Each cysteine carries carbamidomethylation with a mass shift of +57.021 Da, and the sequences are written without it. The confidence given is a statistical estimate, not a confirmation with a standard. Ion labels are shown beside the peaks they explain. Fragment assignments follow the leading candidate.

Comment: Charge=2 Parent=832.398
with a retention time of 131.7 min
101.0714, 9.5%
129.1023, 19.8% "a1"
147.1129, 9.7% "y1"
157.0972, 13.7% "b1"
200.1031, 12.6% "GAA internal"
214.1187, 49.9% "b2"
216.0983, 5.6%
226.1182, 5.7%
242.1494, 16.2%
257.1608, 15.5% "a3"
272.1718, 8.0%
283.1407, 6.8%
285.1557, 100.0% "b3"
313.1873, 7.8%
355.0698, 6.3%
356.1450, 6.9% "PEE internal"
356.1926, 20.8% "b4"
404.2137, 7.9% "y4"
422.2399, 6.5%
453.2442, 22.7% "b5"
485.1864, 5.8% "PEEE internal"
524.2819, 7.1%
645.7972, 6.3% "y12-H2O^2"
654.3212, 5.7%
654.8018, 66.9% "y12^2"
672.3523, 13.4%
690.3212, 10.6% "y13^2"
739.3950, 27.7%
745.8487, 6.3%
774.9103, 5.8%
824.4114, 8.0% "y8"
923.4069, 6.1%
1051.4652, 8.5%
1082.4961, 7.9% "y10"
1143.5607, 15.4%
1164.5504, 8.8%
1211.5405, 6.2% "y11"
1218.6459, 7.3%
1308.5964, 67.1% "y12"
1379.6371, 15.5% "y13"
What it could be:
1. (carb)-LGAAPEEESAYVAGEK (0.99)
Formula: C71H110N18O28
Matched intensity: 72%
Bonds covered: 9 of 15
Protein match: NSFL1 cofactor p47 (NSFL1C, Q9UNZ2)
Protein's organism: Homo sapiens

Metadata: The sample originates from Homo sapiens. Sample details: material: cells; strain: 143B.TK- and its rho0 derivative (mixed); method: SILAC labelling, Q Exactive; silac mix: rho0 cells versus parental 143B.TK- cells. The protein sample was treated with trypsin for digestion. Dissociation method: HCD.